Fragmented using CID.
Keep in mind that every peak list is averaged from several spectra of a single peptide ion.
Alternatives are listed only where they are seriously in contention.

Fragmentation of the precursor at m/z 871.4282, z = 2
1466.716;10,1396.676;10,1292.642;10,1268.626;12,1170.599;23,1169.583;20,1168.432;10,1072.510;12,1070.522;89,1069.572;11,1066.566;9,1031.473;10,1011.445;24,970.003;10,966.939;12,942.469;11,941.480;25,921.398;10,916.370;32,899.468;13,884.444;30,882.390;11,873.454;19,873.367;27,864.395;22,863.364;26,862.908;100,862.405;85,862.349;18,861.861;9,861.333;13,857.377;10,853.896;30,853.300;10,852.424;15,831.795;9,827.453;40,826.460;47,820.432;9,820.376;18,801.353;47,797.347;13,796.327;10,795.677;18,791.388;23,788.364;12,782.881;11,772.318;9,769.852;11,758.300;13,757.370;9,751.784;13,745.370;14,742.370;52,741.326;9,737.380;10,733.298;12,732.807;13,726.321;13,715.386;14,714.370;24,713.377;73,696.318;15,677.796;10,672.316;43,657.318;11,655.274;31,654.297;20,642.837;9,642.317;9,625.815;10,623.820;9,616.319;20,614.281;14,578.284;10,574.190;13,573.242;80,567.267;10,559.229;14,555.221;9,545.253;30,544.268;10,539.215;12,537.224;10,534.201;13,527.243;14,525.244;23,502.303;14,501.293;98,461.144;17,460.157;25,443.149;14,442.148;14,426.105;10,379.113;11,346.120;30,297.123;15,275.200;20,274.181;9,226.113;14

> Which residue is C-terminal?
Lysine (K).

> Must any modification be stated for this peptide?
No, nothing to report.

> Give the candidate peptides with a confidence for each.
EESNLVEDLPDPEKK
Conf.: secure

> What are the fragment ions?
275.20 y2 | 346.12 b3 | 442.15 b4-H2O | 460.16 b4 | 501.29 y4 | 502.30 y4 iso1 | 527.24 y9-NH3^2+ | 545.25 a5 | 555.22 b5-H2O | 567.27 internal PDPEK | 573.24 b5 | 616.32 y5 | 654.30 b6-H2O | 655.27 b6-NH3 | 672.32 b6 | 713.38 y6 | 714.37 y6 iso1 | 742.37 y13^2+ | 801.35 b7 | 826.46 y7 | 827.45 y7 iso1 | 862.41 precursor-H2O^2+ | 862.91 precursor-NH3^2+ | 916.37 b8 | 941.48 y8 | 942.47 y8 iso1 | 1011.45 b9-H2O | 1070.52 y9 | 1169.58 y10 | 1170.60 y10 iso1 | 1396.68 y12 | 1466.72 y13-NH3